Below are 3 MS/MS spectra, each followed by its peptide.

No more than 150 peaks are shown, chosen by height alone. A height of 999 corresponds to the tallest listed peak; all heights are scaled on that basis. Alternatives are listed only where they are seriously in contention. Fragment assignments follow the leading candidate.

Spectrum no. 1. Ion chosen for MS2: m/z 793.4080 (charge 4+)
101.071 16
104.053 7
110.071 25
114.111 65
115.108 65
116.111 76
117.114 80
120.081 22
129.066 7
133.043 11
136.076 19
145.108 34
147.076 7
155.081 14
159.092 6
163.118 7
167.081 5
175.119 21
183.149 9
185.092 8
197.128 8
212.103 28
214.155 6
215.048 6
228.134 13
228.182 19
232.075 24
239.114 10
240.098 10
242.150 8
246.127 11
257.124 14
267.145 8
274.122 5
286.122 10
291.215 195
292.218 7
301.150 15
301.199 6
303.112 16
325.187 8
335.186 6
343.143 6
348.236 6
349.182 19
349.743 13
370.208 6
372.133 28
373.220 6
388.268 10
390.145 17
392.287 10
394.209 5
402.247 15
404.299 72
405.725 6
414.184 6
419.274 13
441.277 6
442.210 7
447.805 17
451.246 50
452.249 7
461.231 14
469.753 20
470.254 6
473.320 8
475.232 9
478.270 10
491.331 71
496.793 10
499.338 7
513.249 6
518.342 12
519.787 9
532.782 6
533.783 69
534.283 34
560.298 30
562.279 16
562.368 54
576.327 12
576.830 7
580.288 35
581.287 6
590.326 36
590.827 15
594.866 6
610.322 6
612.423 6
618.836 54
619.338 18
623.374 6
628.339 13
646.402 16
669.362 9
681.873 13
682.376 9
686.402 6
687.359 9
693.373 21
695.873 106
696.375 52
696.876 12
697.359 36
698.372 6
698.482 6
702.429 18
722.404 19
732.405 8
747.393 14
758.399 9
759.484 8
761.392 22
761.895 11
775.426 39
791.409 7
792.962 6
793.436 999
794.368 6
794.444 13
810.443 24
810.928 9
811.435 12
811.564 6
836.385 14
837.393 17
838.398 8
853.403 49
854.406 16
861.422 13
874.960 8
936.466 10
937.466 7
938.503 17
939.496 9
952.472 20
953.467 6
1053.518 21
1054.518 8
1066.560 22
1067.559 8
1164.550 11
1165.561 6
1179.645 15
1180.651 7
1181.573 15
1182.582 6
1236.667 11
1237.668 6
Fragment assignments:
291.215,y1 +K[iTRAQ4plex]
451.246,y2 +C[Carbamidomethyl]
580.288,y3 +E
693.373,y4 +I
853.403,y5 +C[Carbamidomethyl]
952.472,y6 +V
1053.518,y7 +T
1181.573,y8 +Q
461.231,b3 +[iTRAQ4plex]-GMQ
560.298,b4 +V
697.359,b5 +H
349.182,b5++
810.443,b6 +I
405.725,b6++
938.503,b7 +Q
469.753,b7++
1066.560,b8 +Q
533.783,b8++
1179.645,b9 +I
590.326,b9++
1236.667,b10 +G
618.836,b10++
695.873,b12++ +PG
761.392,b13++ +M
810.928,b14++ +V
874.960,b15++ +Q
562.279,y3-H2O
836.385,y5-NH3
1164.550,y8-NH3
610.322,b10-NH3++
687.359,b12-NH3++
669.362,a5
155.081,int. GP
212.103,int. GPG
214.155,int. IQ-CO
228.134,int. QV
242.150,int. IQ
246.127,int. C[Carbamidomethyl]I-CO
257.124,int. QQ
274.122,int. C[Carbamidomethyl]I
286.122,int. PGM
325.187,int. IGPG
343.143,int. GPGM
370.208,int. IQQ
513.249,int. PGMVQ
101.071,Q immonium
104.053,M immonium
110.071,H immonium
133.043,C(cam) immonium
145.108,intact tag
114.111,reporter
115.108,reporter
116.111,reporter
117.114,reporter
292.218,y1 isotope
452.249,y2 isotope
470.254,b7++ isotope
534.283,b8++ isotope
581.287,y3 isotope
590.827,b9++ isotope
619.338,b10++ isotope
696.375,b12++ isotope
696.876,b12++ 2nd isotope
761.895,b13++ isotope
811.435,b14++ isotope
854.406,y5 isotope
953.467,y6 isotope
1054.518,y7 isotope
1067.559,b8 isotope
1165.561,y8-NH3 isotope
1180.651,b9 isotope
1182.582,y8 isotope
1237.668,b10 isotope
Candidates, best first:
1. [iTRAQ4plex]-GMQVHIQQIGPGMVQQIQTVC[Carbamidomethyl]IEC[Carbamidomethyl]K[iTRAQ4plex] - almost certain
Molecular formula: C129[13C]6H228N38[15N]2O39S4; Precursor error: -2.6 ppm; Observed mass: 3169.603 Da

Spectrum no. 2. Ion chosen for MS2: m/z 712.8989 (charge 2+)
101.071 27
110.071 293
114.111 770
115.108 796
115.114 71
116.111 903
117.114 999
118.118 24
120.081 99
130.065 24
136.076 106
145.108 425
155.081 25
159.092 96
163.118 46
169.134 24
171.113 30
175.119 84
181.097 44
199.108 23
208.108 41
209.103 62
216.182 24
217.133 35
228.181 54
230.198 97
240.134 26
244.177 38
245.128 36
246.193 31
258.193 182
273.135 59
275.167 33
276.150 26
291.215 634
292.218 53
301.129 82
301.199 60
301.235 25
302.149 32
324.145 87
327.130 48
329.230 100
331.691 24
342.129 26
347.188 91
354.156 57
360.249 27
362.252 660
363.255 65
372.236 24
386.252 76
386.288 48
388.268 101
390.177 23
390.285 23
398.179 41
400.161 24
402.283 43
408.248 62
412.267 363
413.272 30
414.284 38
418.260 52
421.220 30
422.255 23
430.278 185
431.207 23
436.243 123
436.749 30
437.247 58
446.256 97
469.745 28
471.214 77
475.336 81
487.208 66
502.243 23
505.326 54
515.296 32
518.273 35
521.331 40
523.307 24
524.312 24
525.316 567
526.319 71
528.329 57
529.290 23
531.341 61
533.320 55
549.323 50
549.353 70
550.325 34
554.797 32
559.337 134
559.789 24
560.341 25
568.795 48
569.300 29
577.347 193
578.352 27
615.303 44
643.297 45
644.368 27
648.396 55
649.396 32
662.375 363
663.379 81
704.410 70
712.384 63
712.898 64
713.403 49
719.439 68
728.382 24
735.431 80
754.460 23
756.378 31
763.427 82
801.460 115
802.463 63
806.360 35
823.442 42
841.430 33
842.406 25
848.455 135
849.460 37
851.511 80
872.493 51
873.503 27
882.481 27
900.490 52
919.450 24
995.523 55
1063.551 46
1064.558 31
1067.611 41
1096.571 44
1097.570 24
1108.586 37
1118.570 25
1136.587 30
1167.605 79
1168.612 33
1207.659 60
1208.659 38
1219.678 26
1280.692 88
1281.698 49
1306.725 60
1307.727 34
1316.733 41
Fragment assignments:
291.215,y1 +K[iTRAQ4plex]
362.252,y2 +A
525.316,y3 +Y
662.375,y4 +H
331.691,y4++
848.455,y5 +W
995.523,y6 +F
1096.571,y7 +T
1167.605,y8 +A
258.193,b1 +[iTRAQ4plex]-L
329.230,b2 +A
430.278,b3 +T
577.347,b4 +F
763.427,b5 +W
900.490,b6 +H
1063.551,b7 +Y
644.368,y4-H2O
412.267,b3-H2O
559.337,b4-H2O
882.481,b6-H2O
230.198,a1
301.235,a2
402.283,a3
549.353,a4
735.431,a5
872.493,a6
712.898,parent++
273.135,int. HY-CO
301.129,int. HY
324.145,int. WH
471.214,int. FWH
487.208,int. WHY
110.071,H immonium
120.081,F immonium
136.076,Y immonium
159.092,W immonium
145.108,intact tag
114.111,reporter
115.108,reporter
115.114,reporter
116.111,reporter
117.114,reporter
118.118,reporter isotope
292.218,y1 isotope
363.255,y2 isotope
413.272,b3-H2O isotope
526.319,y3 isotope
560.341,b4-H2O isotope
578.352,b4 isotope
663.379,y4 isotope
713.403,parent++ isotope
849.460,y5 isotope
873.503,a6 isotope
1064.558,b7 isotope
1097.570,y7 isotope
1168.612,y8 isotope
Candidates, best first:
1. [iTRAQ4plex]-LATFWHYAK[iTRAQ4plex] - almost certain
Molecular formula: C65[13C]6H101N15[15N]2O14; Precursor error: -1.6 ppm; Observed mass: 1423.783 Da

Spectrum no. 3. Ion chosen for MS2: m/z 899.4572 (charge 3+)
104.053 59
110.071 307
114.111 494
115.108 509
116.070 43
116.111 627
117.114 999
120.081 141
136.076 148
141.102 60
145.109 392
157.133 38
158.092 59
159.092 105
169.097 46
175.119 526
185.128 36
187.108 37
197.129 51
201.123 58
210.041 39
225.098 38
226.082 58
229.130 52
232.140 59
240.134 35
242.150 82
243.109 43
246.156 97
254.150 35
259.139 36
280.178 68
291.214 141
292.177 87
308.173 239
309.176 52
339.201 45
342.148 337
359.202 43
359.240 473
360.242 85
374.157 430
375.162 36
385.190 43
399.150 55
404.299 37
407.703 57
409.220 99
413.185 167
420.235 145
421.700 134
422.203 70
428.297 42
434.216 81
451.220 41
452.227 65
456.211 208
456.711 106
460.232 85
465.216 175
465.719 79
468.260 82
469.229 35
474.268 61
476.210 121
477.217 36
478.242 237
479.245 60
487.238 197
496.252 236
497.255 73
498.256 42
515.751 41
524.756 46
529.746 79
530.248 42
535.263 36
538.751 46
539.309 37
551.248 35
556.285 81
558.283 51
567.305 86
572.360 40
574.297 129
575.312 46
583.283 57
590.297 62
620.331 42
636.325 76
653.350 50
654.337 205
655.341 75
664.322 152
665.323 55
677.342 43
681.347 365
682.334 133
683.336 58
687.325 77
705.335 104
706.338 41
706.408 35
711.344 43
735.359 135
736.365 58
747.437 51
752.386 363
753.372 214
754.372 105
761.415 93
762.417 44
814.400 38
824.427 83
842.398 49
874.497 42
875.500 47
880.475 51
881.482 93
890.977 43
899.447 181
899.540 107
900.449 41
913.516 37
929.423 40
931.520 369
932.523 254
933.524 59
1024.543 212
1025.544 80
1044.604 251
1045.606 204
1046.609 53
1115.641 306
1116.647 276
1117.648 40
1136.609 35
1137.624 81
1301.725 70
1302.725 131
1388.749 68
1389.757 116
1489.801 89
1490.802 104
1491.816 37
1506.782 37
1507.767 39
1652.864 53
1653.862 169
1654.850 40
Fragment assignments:
175.119,y1 +R
583.283,y5
711.344,y6 +Q
824.427,y7 +L
1024.543,y9 +SL
1137.624,y10 +I
359.202,b2 +[iTRAQ4plex]-VD
574.297,b4 +QS
705.335,b5 +M
842.398,b6 +H
421.700,b6++
929.423,b7 +S
465.216,b7++
538.751,b8++ +F
158.092,y1-NH3
259.139,y2-NH3
556.285,b4-H2O
687.325,b5-H2O
413.185,b6-NH3++
456.211,b7-H2O++
529.746,b8-H2O++
677.342,a5
814.400,a6
104.053,M immonium
110.071,H immonium
120.081,F immonium
136.076,Y immonium
145.109,intact tag
114.111,reporter
115.108,reporter
116.111,reporter
117.114,reporter
422.203,b6++ isotope
456.711,b7-H2O++ isotope
465.719,b7++ isotope
530.248,b8-H2O++ isotope
706.338,b5 isotope
1025.544,y9 isotope
Candidates, best first:
1. [iTRAQ4plex]-VDQSMHSFIQNQISLLQGSYTR - almost certain
Molecular formula: C114[13C]3H186N33[15N]O37S; Precursor error: -0.4 ppm; Observed mass: 2695.350 Da

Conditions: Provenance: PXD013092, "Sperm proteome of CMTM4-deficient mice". Organism of origin: Mus musculus. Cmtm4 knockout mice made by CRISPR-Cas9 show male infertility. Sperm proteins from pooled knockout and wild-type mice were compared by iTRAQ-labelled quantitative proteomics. Conditions of this sample: material: sperm; itraq mix: Cmtm4 knockout and wild type. Digestion protease: trypsin. Acquired on Q Exactive.